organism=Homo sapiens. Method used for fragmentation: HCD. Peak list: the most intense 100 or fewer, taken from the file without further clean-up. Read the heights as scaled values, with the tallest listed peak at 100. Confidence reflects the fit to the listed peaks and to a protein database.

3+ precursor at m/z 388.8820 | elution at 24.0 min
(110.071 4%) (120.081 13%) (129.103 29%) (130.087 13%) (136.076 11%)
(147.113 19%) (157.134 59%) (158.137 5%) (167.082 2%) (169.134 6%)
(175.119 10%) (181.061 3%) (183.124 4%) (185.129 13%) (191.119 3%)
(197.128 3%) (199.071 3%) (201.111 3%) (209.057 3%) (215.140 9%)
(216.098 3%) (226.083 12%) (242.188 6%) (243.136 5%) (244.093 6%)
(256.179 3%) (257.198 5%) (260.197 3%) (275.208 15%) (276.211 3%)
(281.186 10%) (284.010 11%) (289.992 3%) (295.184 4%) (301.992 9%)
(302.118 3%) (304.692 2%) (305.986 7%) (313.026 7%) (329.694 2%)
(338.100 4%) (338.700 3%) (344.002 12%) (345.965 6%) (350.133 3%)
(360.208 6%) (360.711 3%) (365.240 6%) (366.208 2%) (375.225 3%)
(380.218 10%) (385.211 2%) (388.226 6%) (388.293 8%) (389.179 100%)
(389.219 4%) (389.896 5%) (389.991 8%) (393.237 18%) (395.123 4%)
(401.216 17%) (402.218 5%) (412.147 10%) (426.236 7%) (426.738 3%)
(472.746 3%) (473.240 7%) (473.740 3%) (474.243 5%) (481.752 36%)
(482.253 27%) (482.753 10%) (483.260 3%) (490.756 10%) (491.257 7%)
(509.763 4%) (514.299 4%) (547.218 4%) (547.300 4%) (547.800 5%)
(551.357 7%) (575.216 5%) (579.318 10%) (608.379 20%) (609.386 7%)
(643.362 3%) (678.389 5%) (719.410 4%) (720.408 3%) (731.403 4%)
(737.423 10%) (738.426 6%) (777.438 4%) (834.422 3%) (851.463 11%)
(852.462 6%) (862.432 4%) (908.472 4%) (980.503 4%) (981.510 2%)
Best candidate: ALENEGYIKK [high, 99%]
Modified residues: none; Calculated mass: 1163.6186 Da; Bond coverage: 8 of 9; Precursor neutral mass: 1163.624 Da
Fragment assignments: 157.134 a2, 481.752 y8-H2O 2+, 129.103 y1-H2O, 482.253 y8-H2O 2+ isotope, 608.379 y5, 147.113 y1, 275.208 y2, 185.129 b2, 130.087 y1-NH3, 226.083 EN-H2O internal, 136.076 Imm-Y, 851.463 y7, 490.756 y8 2+, 737.423 y6, 482.753 y8-H2O 2+ 2nd isotope, 215.140 LE-CO internal, 609.386 y5 isotope, 426.236 y7 2+, 551.357 y4, 491.257 y8 2+ isotope, 244.093 EN internal, 738.426 y6 isotope, 242.188 IK internal, 360.208 y6-H2O 2+, 852.462 y7 isotope, 243.136 LE internal, 547.800 y9 2+ isotope, 257.198 y2-H2O, 158.137 a2 isotope, 547.300 y9 2+, 719.410 y6-H2O, 509.763 b9 2+, 980.503 y8, 720.408 y6-H2O isotope, 426.738 y7 2+ isotope, 350.133 EGY internal, 276.211 y2 isotope, 360.711 y6-H2O 2+ isotope, 216.098 EN-CO internal, 304.692 y5 2+, 981.510 y8 isotope